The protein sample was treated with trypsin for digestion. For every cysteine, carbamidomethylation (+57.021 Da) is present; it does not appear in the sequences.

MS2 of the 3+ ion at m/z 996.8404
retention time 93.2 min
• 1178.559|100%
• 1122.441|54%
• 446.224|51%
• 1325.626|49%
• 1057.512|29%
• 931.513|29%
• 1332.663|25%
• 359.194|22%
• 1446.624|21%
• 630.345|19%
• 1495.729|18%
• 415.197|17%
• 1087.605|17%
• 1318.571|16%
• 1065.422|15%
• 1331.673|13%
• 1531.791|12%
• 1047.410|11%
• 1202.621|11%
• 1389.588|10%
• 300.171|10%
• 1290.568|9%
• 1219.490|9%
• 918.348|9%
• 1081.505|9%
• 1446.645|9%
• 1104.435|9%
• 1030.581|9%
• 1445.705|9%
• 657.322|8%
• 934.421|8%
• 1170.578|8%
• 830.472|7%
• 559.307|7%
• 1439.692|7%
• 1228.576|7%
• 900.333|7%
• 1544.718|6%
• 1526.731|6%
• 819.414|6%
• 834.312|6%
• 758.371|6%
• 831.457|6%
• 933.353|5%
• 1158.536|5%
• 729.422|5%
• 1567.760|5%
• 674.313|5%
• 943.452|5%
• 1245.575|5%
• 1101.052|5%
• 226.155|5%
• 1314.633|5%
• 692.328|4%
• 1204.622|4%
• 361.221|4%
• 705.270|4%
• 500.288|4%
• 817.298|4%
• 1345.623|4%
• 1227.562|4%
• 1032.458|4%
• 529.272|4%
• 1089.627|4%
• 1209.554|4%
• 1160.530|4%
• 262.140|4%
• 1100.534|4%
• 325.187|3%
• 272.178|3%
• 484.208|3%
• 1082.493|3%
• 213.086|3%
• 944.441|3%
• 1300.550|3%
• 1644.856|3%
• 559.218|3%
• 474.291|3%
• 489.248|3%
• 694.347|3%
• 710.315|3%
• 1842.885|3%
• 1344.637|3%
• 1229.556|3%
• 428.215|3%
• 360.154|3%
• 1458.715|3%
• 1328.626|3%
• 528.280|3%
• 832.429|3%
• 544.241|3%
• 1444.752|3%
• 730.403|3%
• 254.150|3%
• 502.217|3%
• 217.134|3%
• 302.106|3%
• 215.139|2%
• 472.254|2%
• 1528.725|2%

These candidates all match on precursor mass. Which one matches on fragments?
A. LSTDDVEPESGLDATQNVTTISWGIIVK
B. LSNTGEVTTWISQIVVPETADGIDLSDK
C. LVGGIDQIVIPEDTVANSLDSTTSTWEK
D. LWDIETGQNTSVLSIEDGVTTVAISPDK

Answer: D (LWDIETGQNTSVLSIEDGVTTVAISPDK). Matched b and y ion counts: 0 for A, 3 for B, 2 for C and 25 for D.

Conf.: almost certain
Annotation: 262.140 is y(2) | 272.178 is a(2) | 300.171 is b(2) | 359.194 is y(3) | 415.197 is b(3) | 428.215 is y(4)-H2O | 446.224 is y(4) | 500.288 is a(4) | 528.280 is b(4) | 544.241 is int WDIE | 559.307 is y(5) | 630.345 is y(6) | 657.322 is b(5) | 729.422 is y(7) | 758.371 is b(6) | 830.472 is y(8) | 931.513 is y(9) | 943.452 is b(8) | 1030.581 is y(10) | 1057.512 is b(9) | 1087.605 is y(11) | 1158.536 is b(10) | 1202.621 is y(12) | 1227.562 is b(11)-H2O | 1245.575 is b(11) | 1314.633 is y(13)-NH3 | 1331.673 is y(13) | 1344.637 is b(12) | 1439.692 is b(13)-H2O | 1444.752 is y(14) | 1526.731 is b(14)-H2O | 1531.791 is y(15) | 1644.856 is y(16)